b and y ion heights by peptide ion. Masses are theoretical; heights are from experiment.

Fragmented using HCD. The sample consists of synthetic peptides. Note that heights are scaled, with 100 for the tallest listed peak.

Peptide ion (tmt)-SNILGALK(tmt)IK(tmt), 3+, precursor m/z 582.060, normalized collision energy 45
317.202 39 b1
376.276 76 y1
423.812 6 y3 2+
431.245 100 b2
480.355 7 y4 2+
489.360 50 y2
515.873 4 y5 2+
544.329 53 b3
600.926 13 y7 2+
628.411 14 b8 2+
657.413 28 b4
684.953 3 b9 2+
714.435 37 b5
785.472 37 b6
846.618 10 y3
898.556 18 b7
959.702 6 y4
1030.739 3 y5
1087.760 16 y6
1200.844 8 y7

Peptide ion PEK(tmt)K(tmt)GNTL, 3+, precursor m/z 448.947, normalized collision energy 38
132.102 26 y1
227.103 30 b2
233.150 25 y2
292.684 44 b3 2+
471.313 50 b4 2+
499.824 44 b5 2+
556.845 100 b6 2+
559.869 26 y6 2+
584.361 15 b3
607.369 10 b7 2+
624.390 41 y7 2+
761.472 16 y5

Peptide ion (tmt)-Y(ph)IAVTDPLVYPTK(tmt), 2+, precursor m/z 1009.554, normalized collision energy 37
376.276 44 y1
473.200 36 b1
477.323 6 y2
574.376 100 y3
586.284 24 b2
657.321 42 b3
737.440 56 y4
756.389 29 b4
836.508 10 y5
857.437 5 b5
972.464 84 b6
1046.645 41 y7
1182.601 7 b8
1262.719 5 y9
1281.669 8 b9

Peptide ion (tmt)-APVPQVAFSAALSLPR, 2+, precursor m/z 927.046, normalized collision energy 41
175.119 8 y1
272.172 22 y2
301.207 100 b1
385.256 6 y3
398.260 39 b2
472.288 6 y4
497.328 36 b3
585.372 3 y5
656.409 4 y6
722.440 8 b5
727.446 4 y7
814.478 6 y8
821.508 3 b6
892.545 3 b7
961.547 6 y9
1032.584 12 y10
1039.614 1 b8
1131.652 8 y11
1259.711 2 y12
1356.763 13 y13
1552.885 4 y15

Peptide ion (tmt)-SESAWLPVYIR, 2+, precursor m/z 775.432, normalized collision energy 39
175.119 96 y1
288.203 12 y2
317.202 32 b1
446.245 38 b2
451.266 13 y3
533.277 34 b3
550.335 4 y4
604.314 80 b4
647.388 44 y5
760.472 13 y6
790.393 100 b5
903.477 81 b6
946.551 13 y7
1000.530 4 b7
1017.588 9 y8
1099.599 12 b8
1104.620 22 y9
1233.663 8 y10
1262.662 4 b9

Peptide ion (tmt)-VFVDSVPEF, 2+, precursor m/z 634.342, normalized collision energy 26
166.086 3 y1
295.129 4 y2
392.182 73 y3
476.307 2 b2
575.375 3 b3
690.402 10 b4
777.434 34 b5
876.503 100 b6
1102.598 4 b8

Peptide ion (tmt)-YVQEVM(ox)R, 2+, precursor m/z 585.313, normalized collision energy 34
175.119 100 y1
322.154 2 y2
393.234 54 b1
421.223 23 y3
492.302 35 b2
550.265 4 y4
620.361 30 b3
678.324 5 y5
749.403 84 b4
777.392 8 y6
848.472 41 b5
995.507 7 b6

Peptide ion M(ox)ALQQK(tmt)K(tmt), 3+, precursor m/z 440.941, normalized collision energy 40
219.080 52 b2
332.164 25 b3
367.270 44 y2 2+
376.276 100 y1
431.300 62 y3 2+
495.329 66 y4 2+
551.871 37 y5 2+
587.390 12 y6 2+
733.534 5 y2

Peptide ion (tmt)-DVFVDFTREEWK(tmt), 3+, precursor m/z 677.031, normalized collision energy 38
345.197 34 b1
346.202 5 y3 2+
376.276 26 y1
444.266 19 b2
488.774 2 y5 2+
539.298 3 y6 2+
562.355 28 y2
591.334 25 b3
605.327 7 b8 2+
612.832 100 y7 2+
669.848 3 b9 2+
670.346 7 y8 2+
690.402 13 b4
691.398 16 y3
719.880 3 y9 2+
734.370 9 b10 2+
793.414 7 y10 2+
805.429 48 b5
820.440 11 y4
827.409 2 b11 2+
842.948 13 y11 2+
952.498 6 b6
1053.545 2 b7

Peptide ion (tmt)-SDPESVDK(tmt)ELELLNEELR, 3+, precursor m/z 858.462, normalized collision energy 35
175.119 22 y1
288.203 30 y2
317.202 8 b1
417.246 9 y3
432.229 100 b2
546.288 3 y4
658.325 8 b4
658.859 6 b8 2+
660.331 6 y5
723.380 15 b9 2+
745.357 5 b5
773.415 7 y6
779.922 8 b10 2+
807.967 49 y11 2+
844.443 30 b11 2+
865.480 5 y12 2+
886.499 14 y7
900.985 15 b12 2+
915.015 2 y13 2+
957.527 11 b13 2+
958.531 12 y14 2+
959.452 24 b7
1014.549 11 b14 2+
1015.542 11 y8
1023.052 2 y15 2+
1071.578 71 y16 2+
1079.070 8 b15 2+
1128.626 14 y9
1129.092 4 y17 2+
1143.591 11 b16 2+
1200.133 9 b17 2+
1257.668 8 y10
1614.926 2 y11
1729.953 2 y12
1829.022 1 y13

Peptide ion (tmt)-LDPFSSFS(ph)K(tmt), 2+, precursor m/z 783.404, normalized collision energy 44
343.254 26 b1
376.276 49 y1
458.281 100 b2
555.334 4 b3
702.402 4 b4
789.434 2 b5
876.466 1 b6